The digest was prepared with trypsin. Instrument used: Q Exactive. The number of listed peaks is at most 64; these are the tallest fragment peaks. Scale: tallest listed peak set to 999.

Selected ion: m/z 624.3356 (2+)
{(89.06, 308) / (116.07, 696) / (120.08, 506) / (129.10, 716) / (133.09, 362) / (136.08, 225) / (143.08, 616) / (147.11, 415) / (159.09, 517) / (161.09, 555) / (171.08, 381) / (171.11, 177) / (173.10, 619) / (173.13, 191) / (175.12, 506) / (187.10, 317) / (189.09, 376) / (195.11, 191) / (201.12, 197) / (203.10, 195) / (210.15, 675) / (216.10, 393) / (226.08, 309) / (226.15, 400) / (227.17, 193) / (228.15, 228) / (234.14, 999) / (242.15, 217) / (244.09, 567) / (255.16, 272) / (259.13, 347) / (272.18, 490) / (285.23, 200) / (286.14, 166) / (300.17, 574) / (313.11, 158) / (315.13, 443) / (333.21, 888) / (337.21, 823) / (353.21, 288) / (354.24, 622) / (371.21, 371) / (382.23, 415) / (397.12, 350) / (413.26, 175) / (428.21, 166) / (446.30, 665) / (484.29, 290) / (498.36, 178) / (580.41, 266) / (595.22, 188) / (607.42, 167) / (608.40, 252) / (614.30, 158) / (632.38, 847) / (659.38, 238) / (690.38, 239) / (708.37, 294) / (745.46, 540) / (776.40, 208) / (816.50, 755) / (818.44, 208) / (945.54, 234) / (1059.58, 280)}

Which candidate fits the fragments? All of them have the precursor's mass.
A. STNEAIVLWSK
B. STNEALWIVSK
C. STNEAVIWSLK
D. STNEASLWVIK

B
b and y ions matched: 8 for A, 10 for B, 6 for C and 6 for D.

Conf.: 0.99
Assigned peaks:
129.10: y1-H2O
147.11: y1
159.09: immonium W
161.09: a2
171.08: b2-H2O
189.09: b2
234.14: y2
315.13: internal-NEA
333.21: y3
371.21: internal-ALW
413.26: internal-LWI
428.21: internal-NEAL
446.30: y4
484.29: internal-ALWI
632.38: y5
745.46: y6
816.50: y7
945.54: y8
1059.58: y9